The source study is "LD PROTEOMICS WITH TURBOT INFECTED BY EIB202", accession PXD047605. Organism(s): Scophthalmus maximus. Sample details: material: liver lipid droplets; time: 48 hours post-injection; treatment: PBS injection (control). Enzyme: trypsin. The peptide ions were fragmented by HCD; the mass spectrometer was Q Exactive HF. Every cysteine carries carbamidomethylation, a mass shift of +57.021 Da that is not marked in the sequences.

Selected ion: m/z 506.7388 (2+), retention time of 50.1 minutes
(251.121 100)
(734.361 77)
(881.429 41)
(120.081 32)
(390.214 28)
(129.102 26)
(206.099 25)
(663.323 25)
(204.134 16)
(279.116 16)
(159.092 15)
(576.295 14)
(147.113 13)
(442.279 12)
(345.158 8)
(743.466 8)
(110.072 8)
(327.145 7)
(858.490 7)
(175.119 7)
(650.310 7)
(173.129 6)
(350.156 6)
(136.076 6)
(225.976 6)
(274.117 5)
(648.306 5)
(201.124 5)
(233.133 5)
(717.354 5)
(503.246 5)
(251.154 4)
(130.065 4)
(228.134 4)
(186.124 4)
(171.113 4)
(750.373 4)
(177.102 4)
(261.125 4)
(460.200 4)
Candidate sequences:
1. MFASWWGK | almost certain, 99%
Calculated mass: 1011.4637 Da | Error: -0.6 ppm | Intensity explained: 75% | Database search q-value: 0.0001 | Observed mass: 1011.463 Da
Identified fragments:
- a2, 251.12
- y6, 734.36
- y7, 881.43
- imm F, 120.08
- y3, 390.21
- y1-18, 129.10
- y5, 663.32
- y2, 204.13
- b2, 279.12
- imm W, 159.09
- y4, 576.30
- y1, 147.11
- ASW internal, 345.16
- ASW-18 internal, 327.15
- b3, 350.16
- SW internal, 274.12
- y2-18, 186.12
- SWW internal, 460.20